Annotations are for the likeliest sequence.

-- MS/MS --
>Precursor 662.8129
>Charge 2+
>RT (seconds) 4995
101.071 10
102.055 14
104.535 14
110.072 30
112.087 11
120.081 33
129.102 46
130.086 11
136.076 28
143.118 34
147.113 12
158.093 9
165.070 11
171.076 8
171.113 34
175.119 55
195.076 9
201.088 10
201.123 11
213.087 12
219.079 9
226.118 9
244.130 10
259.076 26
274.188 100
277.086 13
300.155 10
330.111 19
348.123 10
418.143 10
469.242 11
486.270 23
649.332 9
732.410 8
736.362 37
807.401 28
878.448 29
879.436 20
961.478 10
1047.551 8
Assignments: 175.12 y1 +R | 274.19 y2 +V | 486.27 y4 +PD | 649.33 y5 +Y | 736.36 y6 +S | 807.40 y7 +A | 171.11 b2 +VA | 300.16 b3 +E | 158.09 y1-17 | 469.24 y4-17 | 961.48 y9-64 | 143.12 a2 | 201.09 internal AE | 213.09 internal PD | 219.08 internal M[Oxidation]A | 259.08 internal EM[Oxidation]-18 | 277.09 internal EM[Oxidation] | 330.11 internal AEM[Oxidation]-18 | 348.12 internal AEM[Oxidation] | 102.06 E immonium | 112.09 R-17 immonium | 136.08 Y immonium
Shortlist:
* VAEM[Oxidation]AASYPDVR	99%
Modifications: oxidation on M4; Monoisotopic mass: 1323.6129 Da; Taxon: Bordetella bronchiseptica; Observed mass: 1323.611 Da; Order taken from the database: V1-A2, M4-A5, P9-D10

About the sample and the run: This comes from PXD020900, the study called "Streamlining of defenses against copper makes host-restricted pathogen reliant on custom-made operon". Taxon: Bordetella bronchiseptica. Experimental condition: material: cells; medium: Stainer-Scholte medium. Protease used: trypsin. Source instrument: Q Exactive.